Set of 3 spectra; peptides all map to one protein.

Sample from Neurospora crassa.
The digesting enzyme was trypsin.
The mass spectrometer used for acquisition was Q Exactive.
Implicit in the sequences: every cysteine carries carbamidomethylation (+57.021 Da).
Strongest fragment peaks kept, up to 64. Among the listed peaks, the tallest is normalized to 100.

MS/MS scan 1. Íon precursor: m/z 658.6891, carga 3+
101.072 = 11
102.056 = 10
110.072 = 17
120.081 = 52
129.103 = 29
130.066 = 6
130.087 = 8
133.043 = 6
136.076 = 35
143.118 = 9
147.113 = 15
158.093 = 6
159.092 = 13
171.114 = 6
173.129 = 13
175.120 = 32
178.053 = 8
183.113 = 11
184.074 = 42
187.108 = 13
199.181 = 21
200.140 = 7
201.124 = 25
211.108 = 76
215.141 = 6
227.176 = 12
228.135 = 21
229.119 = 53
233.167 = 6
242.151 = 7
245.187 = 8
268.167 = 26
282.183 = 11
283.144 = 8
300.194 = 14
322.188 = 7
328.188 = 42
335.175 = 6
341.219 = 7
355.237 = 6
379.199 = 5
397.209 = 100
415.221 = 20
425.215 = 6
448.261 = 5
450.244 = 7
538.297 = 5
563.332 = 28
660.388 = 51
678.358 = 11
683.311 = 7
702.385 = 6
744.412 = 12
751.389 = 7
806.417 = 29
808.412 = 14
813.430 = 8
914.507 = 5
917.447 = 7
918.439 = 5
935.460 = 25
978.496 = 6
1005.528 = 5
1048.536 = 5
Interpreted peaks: F immonium at 120.081 | y1 at 175.120 | y7 at 806.417 | y4 at 563.332 | y8 at 935.460 | a2 at 199.181 | b2 at 227.176 | Q immonium at 101.072 | y5 at 678.358 | E immonium at 102.056 | b7 at 813.430 | y2 at 322.188 | internal LNL at 341.219 | y3 at 450.244 | y8-18 at 917.447 | C(cam) immonium at 133.043 | y1-17 at 158.093 | b3 at 355.237 | y9 at 1048.536 | y8-17 at 918.439
Ranking:
1) LLQACLNLLEGADIQFR (99%)

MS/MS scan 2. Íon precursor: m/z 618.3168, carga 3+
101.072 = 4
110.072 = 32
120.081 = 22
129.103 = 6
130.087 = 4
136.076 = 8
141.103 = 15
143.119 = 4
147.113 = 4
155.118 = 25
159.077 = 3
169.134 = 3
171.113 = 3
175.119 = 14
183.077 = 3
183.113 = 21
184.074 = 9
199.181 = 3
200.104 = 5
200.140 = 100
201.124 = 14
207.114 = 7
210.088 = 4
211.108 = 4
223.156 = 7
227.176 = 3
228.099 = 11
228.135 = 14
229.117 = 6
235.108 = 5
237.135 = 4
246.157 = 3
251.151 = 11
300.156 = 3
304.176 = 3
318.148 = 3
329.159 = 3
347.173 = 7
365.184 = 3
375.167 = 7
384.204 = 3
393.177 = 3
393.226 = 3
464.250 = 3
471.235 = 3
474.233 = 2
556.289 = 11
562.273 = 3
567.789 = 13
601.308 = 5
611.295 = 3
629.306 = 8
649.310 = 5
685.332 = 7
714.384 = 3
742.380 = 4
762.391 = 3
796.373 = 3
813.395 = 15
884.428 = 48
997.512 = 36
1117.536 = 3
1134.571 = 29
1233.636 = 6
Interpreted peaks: a2 at 200.140 | y7 at 884.428 | y8 at 997.512 | H immonium at 110.072 | y9 at 1134.571 | F immonium at 120.081 | y6 at 813.395 | b2 at 228.135 | y1 at 175.119 | y9^2+ at 567.789 | y4 at 556.289 | internal HL at 251.151 | Y immonium at 136.076 | y5 at 685.332 | internal HL-28 at 223.156 | internal SF-28 at 207.114 | y10 at 1233.636 | internal SF at 235.108 | internal AQ at 200.104 | internal VH at 237.135 | Q immonium at 101.072 | b2-17 at 211.108 | internal IG-28 at 143.119 | y3 at 393.226 | internal FVH at 384.204 | internal GT at 159.077 | internal IG at 171.113 | y2 at 246.157 | internal SFVH at 471.235 | internal GTSF at 393.177 | y9-17 at 1117.536
Ranking:
1) NIGTSFVHLAQEYFAR (99%)

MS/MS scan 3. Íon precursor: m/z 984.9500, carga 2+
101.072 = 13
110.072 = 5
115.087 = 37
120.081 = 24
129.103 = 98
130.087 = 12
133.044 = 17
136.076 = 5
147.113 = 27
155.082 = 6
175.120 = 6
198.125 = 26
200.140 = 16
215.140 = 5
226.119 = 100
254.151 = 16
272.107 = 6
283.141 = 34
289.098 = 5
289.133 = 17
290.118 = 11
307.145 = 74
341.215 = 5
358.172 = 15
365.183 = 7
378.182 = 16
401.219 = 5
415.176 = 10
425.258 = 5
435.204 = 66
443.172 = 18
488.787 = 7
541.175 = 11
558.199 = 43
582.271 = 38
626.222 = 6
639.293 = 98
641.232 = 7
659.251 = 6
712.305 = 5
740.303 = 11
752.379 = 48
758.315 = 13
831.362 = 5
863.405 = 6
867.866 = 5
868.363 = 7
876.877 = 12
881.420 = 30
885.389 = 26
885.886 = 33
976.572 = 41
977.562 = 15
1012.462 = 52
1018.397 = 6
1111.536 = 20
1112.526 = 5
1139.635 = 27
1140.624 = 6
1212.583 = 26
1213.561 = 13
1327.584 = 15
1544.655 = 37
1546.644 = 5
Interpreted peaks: internal PQ at 226.119 | y1-18 at 129.103 | y6 at 639.293 | y2 at 307.145 | y4 at 435.204 | y9 at 1012.462 | y7 at 752.379 | internal PQGCD at 558.199 | y5 at 582.271 | y14 at 1544.655 | internal PQG at 283.141 | y16^2+ iso1 at 885.886 | y8 at 881.420 | y1 at 147.113 | internal PQ-28 at 198.125 | y11 at 1212.583 | y16^2+ at 885.389 | F immonium at 120.081 | y10 at 1111.536 | internal PQGC at 443.172 | y2-18 at 289.133 | C(cam) immonium at 133.044 | b2 at 200.140 | y3 at 378.182 | Q immonium at 101.072 | y1-17 at 130.087 | y16-17^2+ at 876.877 | b7-17 at 740.303 | y2-17 at 290.118 | y8-18 at 863.405 | internal PQGCDT at 659.251 | internal GAC at 289.098
Ranking:
1) AKPQGCDTVMELGFGACK (99%)

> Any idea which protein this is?
ATP phosphoribosyltransferase (his-2, Q7SDF1).

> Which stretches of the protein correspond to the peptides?
LLQACLNLLEGADIQFR (21-37), AKPQGCDTVMELGFGACK (109-126), NIGTSFVHLAQEYFAR (147-162).

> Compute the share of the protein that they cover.
They account for 51 of the protein's 337 residues (15%).